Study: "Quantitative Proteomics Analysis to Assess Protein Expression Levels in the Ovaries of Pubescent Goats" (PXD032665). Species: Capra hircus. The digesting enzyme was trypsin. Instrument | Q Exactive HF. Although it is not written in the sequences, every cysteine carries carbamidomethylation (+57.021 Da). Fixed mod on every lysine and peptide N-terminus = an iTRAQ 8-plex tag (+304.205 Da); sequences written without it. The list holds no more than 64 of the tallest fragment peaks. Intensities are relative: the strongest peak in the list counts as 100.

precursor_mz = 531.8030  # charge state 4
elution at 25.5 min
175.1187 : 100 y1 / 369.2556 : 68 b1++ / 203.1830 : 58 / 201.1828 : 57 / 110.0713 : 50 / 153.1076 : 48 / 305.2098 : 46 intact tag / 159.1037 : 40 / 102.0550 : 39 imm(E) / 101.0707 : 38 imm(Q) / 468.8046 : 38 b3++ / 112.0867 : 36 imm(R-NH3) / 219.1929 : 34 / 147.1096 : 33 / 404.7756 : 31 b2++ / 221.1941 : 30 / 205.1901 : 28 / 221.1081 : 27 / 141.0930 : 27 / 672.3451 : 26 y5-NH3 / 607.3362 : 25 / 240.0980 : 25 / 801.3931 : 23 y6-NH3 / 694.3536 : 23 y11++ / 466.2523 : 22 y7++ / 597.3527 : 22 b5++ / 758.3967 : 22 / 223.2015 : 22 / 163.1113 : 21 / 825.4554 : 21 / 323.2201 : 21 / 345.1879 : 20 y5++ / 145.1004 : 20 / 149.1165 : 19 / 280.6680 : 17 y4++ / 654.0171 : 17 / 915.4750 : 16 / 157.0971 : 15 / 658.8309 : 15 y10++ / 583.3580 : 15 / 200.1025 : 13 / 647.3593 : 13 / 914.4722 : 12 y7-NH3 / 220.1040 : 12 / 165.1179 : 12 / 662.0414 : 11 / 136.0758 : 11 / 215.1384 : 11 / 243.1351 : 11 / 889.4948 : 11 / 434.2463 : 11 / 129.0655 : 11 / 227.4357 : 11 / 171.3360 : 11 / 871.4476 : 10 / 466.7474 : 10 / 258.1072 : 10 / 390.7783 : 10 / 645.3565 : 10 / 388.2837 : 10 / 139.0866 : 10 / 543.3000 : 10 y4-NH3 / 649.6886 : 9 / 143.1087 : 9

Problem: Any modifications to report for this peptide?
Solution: None to report.

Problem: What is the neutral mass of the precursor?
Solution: Neutral mass: 2123.183 Da; formula: (m/z − 1.00728) × 4.

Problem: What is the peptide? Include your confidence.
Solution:
* KAQQELEEQTRR - 0.99

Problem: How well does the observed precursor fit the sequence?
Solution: Error in ppm: -3.7 (calculated m/z 531.8050).

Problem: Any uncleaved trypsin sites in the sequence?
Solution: Cleavage did not occur after K1 and R11; the total is 2.

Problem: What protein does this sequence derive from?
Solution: Moesin (MSN, A0A452EEE2), residues 449 to 460.

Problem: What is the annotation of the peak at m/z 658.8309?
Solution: The signal at m/z 658.8309 corresponds to y10++, namely the last 10 residues (QQELEEQTRR), charge 2+.